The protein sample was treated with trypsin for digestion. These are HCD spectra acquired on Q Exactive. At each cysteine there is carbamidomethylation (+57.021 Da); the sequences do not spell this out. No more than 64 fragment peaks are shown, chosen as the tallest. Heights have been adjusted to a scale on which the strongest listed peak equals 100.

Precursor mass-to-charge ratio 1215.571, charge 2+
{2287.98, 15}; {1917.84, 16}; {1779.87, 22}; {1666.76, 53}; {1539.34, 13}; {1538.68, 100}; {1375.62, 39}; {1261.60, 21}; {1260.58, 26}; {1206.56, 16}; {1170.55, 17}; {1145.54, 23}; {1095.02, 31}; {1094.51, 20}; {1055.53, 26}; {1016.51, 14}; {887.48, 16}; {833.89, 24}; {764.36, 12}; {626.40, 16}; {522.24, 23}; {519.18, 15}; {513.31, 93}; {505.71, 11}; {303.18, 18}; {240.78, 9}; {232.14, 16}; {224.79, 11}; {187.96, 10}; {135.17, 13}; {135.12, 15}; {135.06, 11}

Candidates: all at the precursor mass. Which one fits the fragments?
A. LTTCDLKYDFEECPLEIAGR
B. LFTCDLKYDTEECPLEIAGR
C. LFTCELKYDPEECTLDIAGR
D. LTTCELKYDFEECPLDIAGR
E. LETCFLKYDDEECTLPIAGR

(E)

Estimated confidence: 0.99
Peak labels: 232.14 [y2 +GR], 303.18 [y3 +A], 513.31 [y5 +PI], 626.40 [y6 +L], 887.48 [y8 +CT], 1016.51 [y9 +E], 1145.54 [y10 +E], 1260.58 [y11 +D], 1375.62 [y12 +D], 1538.68 [y13 +Y], 1666.76 [y14 +K], 833.89 [y14²⁺], 1779.87 [y15 +L], 1094.51 [y18²⁺ +TCF], 764.36 [b6], 1055.53 [b8 +KY], 1170.55 [b9 +D], 1917.84 [b15], 1206.56 [p-H2O²⁺], 522.24 [int. TCFL], 1095.02 [y18²⁺ 13C]